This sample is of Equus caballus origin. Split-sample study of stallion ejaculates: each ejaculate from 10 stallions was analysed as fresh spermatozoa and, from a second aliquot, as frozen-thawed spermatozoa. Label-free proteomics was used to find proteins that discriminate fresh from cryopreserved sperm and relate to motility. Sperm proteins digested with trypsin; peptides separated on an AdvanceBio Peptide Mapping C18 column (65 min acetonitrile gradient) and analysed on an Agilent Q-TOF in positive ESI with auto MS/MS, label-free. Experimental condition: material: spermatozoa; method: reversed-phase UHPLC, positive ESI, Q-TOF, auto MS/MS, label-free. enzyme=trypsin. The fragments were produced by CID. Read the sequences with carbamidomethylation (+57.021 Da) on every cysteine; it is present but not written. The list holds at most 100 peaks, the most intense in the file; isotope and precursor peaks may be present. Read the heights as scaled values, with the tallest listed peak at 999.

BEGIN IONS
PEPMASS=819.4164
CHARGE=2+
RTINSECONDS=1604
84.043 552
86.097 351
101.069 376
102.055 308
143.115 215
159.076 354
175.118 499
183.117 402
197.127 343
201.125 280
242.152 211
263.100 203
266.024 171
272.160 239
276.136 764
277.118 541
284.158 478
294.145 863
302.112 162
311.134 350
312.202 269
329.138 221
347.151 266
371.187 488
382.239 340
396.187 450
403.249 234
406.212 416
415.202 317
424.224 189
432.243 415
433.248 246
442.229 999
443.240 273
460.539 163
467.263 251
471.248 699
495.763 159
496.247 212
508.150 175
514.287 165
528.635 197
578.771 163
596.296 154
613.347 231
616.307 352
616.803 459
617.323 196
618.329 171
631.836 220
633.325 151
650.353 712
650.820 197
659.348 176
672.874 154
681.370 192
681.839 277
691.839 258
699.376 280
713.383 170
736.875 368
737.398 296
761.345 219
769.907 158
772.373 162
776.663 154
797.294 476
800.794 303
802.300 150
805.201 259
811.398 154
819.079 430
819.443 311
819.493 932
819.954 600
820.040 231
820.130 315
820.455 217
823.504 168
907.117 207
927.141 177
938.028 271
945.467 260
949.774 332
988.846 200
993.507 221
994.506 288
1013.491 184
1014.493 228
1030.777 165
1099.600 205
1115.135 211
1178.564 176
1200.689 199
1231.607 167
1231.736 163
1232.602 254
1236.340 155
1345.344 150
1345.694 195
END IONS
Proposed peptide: SASTLWDVQKDLQF [99%]
Elemental formula: C74H112N18O24
Source protein: L-lactate dehydrogenase (LDHC, A0A5F5PIH4)
Protein positions: 319-332
Observed mass: 1636.818 Da
Stretches of unproven order: S1-A2, S3-T4, W6-D7, V8-Q9, K10-D11
Assigned peaks: b_5-H2O at 442.229, y_2 at 294.145, y_2-H2O at 276.136, y_5 at 650.353, y_2-NH3 at 277.118, b_11²⁺+i at 616.803, b_13²⁺ at 736.875, b_2 at 159.076, b_11²⁺ at 616.307, immonium L/I at 86.097, b_4 at 347.151, b_11+i at 1232.602, b_7 at 761.345, y_9 at 1178.564, b_11 at 1231.607, y_5-NH3 at 633.325